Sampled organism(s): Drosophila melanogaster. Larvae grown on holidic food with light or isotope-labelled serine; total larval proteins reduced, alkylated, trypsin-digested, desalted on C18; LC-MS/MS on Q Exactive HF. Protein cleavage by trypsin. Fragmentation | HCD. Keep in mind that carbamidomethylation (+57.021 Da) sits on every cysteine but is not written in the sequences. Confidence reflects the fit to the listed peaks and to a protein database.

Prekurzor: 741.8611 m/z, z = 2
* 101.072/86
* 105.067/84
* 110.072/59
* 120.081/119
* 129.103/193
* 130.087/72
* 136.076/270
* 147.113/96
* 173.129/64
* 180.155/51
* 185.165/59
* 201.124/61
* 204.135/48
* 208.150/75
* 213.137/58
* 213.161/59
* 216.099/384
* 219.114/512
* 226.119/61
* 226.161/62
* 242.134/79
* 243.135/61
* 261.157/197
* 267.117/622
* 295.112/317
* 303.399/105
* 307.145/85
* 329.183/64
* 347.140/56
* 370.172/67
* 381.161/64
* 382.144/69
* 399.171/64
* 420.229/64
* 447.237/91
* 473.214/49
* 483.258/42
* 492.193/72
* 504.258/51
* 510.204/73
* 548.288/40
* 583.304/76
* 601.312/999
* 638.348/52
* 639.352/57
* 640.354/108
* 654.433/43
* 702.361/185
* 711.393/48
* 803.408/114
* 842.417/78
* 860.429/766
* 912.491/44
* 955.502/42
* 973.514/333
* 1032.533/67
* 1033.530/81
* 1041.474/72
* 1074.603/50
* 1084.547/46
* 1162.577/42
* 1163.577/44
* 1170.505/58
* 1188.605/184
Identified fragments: 601.312 (y6); 860.429 (y9); 267.117 (a2); 216.099 (internal SQ); 973.514 (y10); 295.112 (b2); 136.076 (immonium Y); 261.157 (y3); 129.103 (y1-H2O); 702.361 (y7); 1188.605 (y12); 803.408 (y8); 147.113 (y1); 447.237 (y4); 101.072 (immonium Q); 842.417 (y9-H2O); 510.204 (b4); 492.193 (b4-H2O); 130.087 (y1-NH3); 382.144 (b3); 329.183 (internal SQI); 347.140 (internal MSQ); 504.258 (y5); 204.135 (y2); 1084.547 (y11-NH3); 955.502 (y10-H2O)
Interpretation: YMSQIGTTPGWGGK
Confidence: 0.99
Molecular formula: C66H99N17O20S | Theoretical neutral mass: 1481.6973 Da | Mass error: +7.0 ppm | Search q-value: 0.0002 | Protein: Glutamate dehydrogenase, mitochondrial (Gdh, P54385) | Protein's organism: Drosophila melanogaster | Cleavage: one end was not made by the enzyme | Stretches of unproven order: Y1-M2